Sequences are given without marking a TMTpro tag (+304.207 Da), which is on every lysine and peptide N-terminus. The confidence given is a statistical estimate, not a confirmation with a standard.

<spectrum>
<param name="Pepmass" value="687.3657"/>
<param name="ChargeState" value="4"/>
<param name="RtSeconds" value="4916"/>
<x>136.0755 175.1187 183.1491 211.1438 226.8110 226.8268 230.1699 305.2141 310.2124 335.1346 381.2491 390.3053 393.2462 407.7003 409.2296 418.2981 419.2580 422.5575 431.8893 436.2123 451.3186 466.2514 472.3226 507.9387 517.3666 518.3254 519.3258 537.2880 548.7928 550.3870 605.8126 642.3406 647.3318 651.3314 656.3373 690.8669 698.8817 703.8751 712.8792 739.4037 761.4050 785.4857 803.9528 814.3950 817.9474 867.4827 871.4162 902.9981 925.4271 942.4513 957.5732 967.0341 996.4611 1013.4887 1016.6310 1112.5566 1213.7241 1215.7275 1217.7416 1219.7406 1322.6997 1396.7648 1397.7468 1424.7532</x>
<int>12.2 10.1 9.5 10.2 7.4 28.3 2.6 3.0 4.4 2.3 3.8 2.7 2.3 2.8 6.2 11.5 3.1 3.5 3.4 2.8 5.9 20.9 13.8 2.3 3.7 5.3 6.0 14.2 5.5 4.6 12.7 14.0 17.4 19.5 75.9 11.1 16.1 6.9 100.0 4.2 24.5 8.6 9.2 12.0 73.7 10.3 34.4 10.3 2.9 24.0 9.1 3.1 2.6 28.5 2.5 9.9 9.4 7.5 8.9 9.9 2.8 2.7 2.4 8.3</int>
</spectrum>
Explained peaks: 136.0755 = imm. Y | 175.1187 = y(1) | 183.1491 = internal-IP-28 | 211.1438 = internal-IP | 305.2141 = intact tag | 310.2124 = internal-PLV | 335.1346 = internal-GYN | 381.2491 = internal-PLVA | 390.3053 = a(1) | 407.7003 = y(7)^2 | 409.2296 = y(3) | 418.2981 = b(1) | 436.2123 = y(8)^2 | 466.2514 = y(4) | 537.2880 = y(5) | 548.7928 = b(6)^2 | 605.8126 = b(7)^2 | 647.3318 = b(8)-18^2 | 651.3314 = y(6) | 656.3373 = b(8)^2 | 703.8751 = b(9)-18^2 | 712.8792 = b(9)^2 | 761.4050 = b(10)^2 | 814.3950 = y(7) | 817.9474 = b(11)^2 | 867.4827 = b(12)^2 | 871.4162 = y(8) | 902.9981 = b(13)^2 | 925.4271 = y(9)-17 | 942.4513 = y(9) | 967.0341 = b(15)^2 | 996.4611 = y(10)-17 | 1013.4887 = y(10) | 1112.5566 = y(11) | 1322.6997 = y(13) | 1396.7648 = a(9) | 1424.7532 = b(9)
Proposed peptide: LMDRFENTIPLVAAGYNAGPHR
Match confidence: 99%
PTMs: only the fixed ones
Calculated monoisotopic mass: 2745.4345 Da
Mass error: -0.3 ppm
Cleavages seen: 16 of 21
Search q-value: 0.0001
Protein match: Soluble lytic murein transglycosylase (Bd2711, Q6MJQ8)
Protein's organism: Bdellovibrio bacteriovorus
Neutral mass: 2745.434 Da

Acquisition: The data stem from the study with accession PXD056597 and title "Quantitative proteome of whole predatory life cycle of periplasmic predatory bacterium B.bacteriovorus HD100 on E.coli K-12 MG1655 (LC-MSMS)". Material from Bdellovibrio bacteriovorus HD100 was analysed. The sample: strain: HD100 and K-12 MG1655; material: cell pellet; genotype: wild type; medium: Ca/HEPES buffer. Proteins were subjected to digestion with trypsin. The mass spectrometer used for acquisition was Orbitrap Fusion Lumos.